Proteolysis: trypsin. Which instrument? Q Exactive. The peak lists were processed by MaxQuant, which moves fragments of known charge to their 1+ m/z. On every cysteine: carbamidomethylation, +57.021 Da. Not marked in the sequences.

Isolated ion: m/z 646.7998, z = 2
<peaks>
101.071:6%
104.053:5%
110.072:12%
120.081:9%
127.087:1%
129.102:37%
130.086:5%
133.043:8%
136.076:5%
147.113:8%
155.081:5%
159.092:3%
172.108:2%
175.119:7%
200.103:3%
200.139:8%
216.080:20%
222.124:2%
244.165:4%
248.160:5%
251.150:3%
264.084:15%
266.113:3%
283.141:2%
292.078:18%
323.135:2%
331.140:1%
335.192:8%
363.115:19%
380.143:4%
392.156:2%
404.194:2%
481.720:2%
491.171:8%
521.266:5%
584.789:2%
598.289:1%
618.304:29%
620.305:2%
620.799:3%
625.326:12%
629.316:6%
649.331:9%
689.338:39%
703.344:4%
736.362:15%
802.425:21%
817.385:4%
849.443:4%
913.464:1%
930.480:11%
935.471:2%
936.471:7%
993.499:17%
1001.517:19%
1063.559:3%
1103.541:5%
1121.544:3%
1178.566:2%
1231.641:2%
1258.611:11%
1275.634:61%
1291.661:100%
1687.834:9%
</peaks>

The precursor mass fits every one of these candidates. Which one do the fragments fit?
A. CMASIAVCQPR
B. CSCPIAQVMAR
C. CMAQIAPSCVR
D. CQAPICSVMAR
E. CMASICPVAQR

It is C, CMAQIAPSCVR. Number of matched b and y ions: 5 for A, 1 for B, 9 for C, 1 for D and 5 for E.

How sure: secure, 99%
Ion assignments: 101.071 = immonium Q, 104.053 = immonium M, 133.043 = a1+, 175.119 = y1+, 264.084 = a2+, 292.078 = b2+, 363.115 = b3+, 491.171 = b4+, 618.304 = y5+, 689.338 = y6+, 802.425 = y7+, 930.480 = y8+, 1001.517 = y9+